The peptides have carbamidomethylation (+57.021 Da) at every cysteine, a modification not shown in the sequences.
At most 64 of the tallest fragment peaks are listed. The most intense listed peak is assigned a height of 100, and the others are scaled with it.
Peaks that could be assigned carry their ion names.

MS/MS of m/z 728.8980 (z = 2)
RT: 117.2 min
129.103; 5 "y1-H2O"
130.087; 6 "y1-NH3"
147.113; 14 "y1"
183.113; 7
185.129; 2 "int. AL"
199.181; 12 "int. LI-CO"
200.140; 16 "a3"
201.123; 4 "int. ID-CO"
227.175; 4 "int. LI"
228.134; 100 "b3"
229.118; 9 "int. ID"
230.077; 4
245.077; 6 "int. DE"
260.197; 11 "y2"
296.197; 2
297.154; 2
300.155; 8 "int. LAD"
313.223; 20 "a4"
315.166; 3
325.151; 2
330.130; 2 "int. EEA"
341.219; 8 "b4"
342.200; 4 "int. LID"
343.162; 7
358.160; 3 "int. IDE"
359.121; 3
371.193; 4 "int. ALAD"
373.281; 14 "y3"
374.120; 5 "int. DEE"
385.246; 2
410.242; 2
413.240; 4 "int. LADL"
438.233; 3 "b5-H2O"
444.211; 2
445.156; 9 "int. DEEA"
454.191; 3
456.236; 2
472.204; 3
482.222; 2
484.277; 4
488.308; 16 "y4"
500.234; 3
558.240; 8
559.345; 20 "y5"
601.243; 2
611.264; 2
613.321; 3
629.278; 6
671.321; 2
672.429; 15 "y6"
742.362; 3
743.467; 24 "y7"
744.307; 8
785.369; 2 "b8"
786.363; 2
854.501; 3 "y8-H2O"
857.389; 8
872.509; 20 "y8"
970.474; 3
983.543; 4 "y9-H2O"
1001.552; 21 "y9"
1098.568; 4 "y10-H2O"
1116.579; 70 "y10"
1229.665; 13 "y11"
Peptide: GGLIDEEALADLLK
Posterior probability: 0.99
Other possibilities: -
Modifications: none | Calculated mass: 1455.7821 Da | Precursor error: -0.4 ppm | Share of listed intensity explained: 83% | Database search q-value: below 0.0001 | Organism: Paracoccus denitrificans | Observed mass: 1455.781 Da

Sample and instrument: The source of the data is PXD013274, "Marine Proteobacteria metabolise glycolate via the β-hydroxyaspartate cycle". Sample: Paracoccus denitrificans PD1222. Recorded for this sample: strain: PD1222; material: cells; time: mid-exponential phase; extract: SDS lysate, tryptic peptides (SP3). Proteins were digested with trypsin. The instrument used was Q Exactive.